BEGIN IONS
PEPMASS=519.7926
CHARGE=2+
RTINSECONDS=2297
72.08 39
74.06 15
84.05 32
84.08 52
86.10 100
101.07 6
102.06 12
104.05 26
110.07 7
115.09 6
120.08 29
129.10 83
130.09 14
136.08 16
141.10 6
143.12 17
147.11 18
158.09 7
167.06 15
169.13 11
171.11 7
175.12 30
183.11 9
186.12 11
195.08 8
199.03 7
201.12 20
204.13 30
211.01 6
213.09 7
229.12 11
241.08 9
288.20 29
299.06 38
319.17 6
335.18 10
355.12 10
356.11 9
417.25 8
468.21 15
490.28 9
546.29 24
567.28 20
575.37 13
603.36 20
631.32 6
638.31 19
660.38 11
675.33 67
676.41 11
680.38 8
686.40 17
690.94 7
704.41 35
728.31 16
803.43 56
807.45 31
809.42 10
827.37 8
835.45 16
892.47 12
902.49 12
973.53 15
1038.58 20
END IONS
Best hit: RVFSITMGK
How sure: very high
PTMs: none
Chemical formula: C46H79N13O12S
Calculated monoisotopic mass: 1037.5692 Da
Precursor mass error: +1.4 ppm
Share of listed intensity explained: 49%
Bond coverage: 5 of 8
Order taken from the database: R1-S4
Marked peaks: 72.08 imm V, 74.06 imm T, 84.08 imm K-NH3, 86.10 imm L/I, 104.05 imm M, 120.08 imm F, 129.10 y1-H2O, 130.09 y1-NH3, 147.11 y1, 186.12 y2-H2O, 204.13 y2, 335.18 y3, 490.28 b4, 575.37 a5, 603.36 b5, 676.41 a6, 686.40 b6-H2O, 704.41 b6, 807.45 a7, 835.45 b7, 892.47 b8, 1038.58 precursor
Probable co-eluting peptide: QEDLVAVKEEELR [z=3] - 175.12 y1, 288.20 y2, 417.25 y3, 546.29 y4, 675.33 y5, 803.43 y6, 902.49 y7, 973.53 y8

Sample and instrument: Source organism: Schistosoma mansoni. Experimental condition: material: esophageal fragment; time: adult, 45 days after mouse infection. Protein digestion was performed with trypsin.